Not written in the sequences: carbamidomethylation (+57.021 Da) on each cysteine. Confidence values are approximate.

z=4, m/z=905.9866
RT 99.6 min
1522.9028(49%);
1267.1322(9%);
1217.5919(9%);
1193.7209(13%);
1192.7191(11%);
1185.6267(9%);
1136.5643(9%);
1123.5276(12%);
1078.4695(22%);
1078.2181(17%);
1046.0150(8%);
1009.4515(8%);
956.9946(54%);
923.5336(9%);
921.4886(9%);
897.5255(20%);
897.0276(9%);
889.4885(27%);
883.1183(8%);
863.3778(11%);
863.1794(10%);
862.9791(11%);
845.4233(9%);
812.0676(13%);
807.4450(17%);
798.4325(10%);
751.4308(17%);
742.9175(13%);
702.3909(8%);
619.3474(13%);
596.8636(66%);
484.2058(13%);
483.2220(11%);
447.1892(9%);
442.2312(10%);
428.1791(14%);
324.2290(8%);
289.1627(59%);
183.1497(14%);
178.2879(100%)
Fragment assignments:
702.3909  y6
1185.6267  y11
956.9946  y18 2+
798.4325  y7-NH3
Best match: IIDTLIEAGADALELGIPFSDPLADGPTIQNATLR - 60%

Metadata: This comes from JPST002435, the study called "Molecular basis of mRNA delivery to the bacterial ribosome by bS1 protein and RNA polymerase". Derived from Escherichia coli. Conditions of this sample: fraction: peptide SEC fraction 5. Enzymatic digestion was performed using trypsin. How were the spectra acquired? On Orbitrap Fusion Lumos, using HCD.